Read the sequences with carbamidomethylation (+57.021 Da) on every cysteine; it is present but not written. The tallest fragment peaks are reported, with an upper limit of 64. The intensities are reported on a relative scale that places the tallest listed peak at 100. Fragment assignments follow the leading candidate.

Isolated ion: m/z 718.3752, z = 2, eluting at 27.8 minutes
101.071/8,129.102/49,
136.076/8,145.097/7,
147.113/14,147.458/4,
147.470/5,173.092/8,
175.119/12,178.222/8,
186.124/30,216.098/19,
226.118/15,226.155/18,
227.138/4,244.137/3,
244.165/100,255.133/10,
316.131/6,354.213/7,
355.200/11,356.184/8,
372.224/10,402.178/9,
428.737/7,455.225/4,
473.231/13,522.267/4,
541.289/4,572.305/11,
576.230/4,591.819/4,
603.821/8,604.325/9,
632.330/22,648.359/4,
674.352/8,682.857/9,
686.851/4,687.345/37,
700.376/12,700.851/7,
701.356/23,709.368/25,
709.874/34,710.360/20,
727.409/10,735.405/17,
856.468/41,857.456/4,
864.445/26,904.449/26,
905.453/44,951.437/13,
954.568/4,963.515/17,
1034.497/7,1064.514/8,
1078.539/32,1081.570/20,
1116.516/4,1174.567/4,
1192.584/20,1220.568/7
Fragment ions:
* 101.071 = immonium Q
* 129.102 = y1-H2O
* 136.076 = immonium Y
* 145.097 = a2
* 147.113 = y1
* 173.092 = b2
* 186.124 = internal GK
* 226.118 = internal QP
* 226.155 = y2-H2O
* 227.138 = y2-NH3
* 244.165 = y2
* 354.213 = y3-H2O
* 355.200 = y3-NH3
* 372.224 = y3
* 455.225 = b5-H2O
* 473.231 = b5
* 572.305 = b6
* 603.821 = y10 2+
* 604.325 = y10 2+ iso1
* 632.330 = y11 2+
* 682.857 = y12 2+
* 709.368 = p-H2O 2+
* 709.874 = p-H2O 2+ iso1
* 735.405 = y6
* 864.445 = y7
* 951.437 = b9
* 963.515 = y8
* 1064.514 = b10
* 1078.539 = y9
* 1174.567 = b11-H2O
* 1192.584 = b11
Interpretation: ATGKDVESYLQPK
Estimated probability: 0.99
Modified residues: none
Molecular formula: C63H102N16O22
Cleavages seen: 11 of 12
Termini: one end was not made by the enzyme
Order not shown by the fragments: S8-Y9

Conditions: Sample details: run type: standard; material: synthetic tryptic peptide pool. Instrument: Orbitrap Fusion ETD, HCD. The sample consists of synthetic peptides.